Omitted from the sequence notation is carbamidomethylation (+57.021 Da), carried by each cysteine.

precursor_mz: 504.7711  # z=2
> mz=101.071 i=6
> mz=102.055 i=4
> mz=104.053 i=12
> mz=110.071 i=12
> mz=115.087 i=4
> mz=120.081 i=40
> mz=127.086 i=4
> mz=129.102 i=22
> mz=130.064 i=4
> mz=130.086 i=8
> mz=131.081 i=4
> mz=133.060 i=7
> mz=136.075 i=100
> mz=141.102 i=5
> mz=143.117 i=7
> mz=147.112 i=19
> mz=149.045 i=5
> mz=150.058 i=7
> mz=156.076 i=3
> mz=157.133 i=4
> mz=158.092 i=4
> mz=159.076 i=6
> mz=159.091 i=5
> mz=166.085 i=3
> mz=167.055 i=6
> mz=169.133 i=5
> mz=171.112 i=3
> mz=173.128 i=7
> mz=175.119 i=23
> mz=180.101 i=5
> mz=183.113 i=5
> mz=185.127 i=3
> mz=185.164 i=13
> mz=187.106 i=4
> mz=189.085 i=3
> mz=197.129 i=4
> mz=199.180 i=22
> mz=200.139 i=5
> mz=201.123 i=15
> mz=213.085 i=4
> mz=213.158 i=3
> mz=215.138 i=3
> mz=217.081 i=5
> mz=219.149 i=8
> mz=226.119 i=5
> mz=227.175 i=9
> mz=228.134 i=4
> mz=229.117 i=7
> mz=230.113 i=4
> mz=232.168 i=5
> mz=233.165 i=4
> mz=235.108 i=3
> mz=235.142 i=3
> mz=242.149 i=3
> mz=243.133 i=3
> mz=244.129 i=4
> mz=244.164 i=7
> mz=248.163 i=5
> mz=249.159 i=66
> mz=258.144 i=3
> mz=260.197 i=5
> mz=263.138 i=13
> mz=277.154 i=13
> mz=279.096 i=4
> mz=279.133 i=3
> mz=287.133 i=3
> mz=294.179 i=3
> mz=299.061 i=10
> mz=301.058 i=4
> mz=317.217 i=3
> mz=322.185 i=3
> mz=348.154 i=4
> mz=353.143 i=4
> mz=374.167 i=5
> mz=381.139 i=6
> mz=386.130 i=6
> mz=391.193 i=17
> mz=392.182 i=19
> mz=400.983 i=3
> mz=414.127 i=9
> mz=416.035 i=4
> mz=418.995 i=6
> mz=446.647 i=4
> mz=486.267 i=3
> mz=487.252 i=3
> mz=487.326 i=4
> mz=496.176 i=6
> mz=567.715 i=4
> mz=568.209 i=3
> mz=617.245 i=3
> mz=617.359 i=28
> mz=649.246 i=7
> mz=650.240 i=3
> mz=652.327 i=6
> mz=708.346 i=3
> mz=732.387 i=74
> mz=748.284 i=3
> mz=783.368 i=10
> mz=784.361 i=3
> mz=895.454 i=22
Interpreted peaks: {"immonium Y": 136.075, "y6+": 732.387, "a2+": 249.159, "y5+": 617.359, "y1+": 175.119, "y7+": 895.454, "internal-LL-CO": 199.180, "b3+": 392.182, "y3+": 391.193, "internal-LS": 201.123, "b2+": 277.154, "internal-LL": 227.175, "internal-LS-CO": 173.128, "internal-DL": 229.117, "b3-H2O+": 374.167, "internal-SE": 217.081, "internal-LS-H2O": 183.113, "y4-NH3++": 244.129, "internal-YD": 279.096, "y1-NH3+": 158.092, "immonium E": 102.055, "b4-H2O+": 487.252, "y2-NH3+": 287.133, "y4-H2O+": 486.267, "internal-SE-CO": 189.085}
Sequence: LYDLLSER, probability 0.98
Modifications: none
Chemical formula: C45H73N11O15
Precursor error: -1.1 ppm
Backbone bonds with an ion: 5 of 7
Measured neutral mass: 1007.528 Da
Order taken from the database: S6-E7

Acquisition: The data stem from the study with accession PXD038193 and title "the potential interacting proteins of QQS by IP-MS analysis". Organism of origin: Arabidopsis thaliana. Experimental condition: material: anthers; time: flower stage 12-15; genotype: QQS overexpression (35S:QQS-GFP); extract: anti-GFP immunoprecipitation. Protease for the digest: trypsin. Acquisition details: instrument LTQ, fragmentation HCD.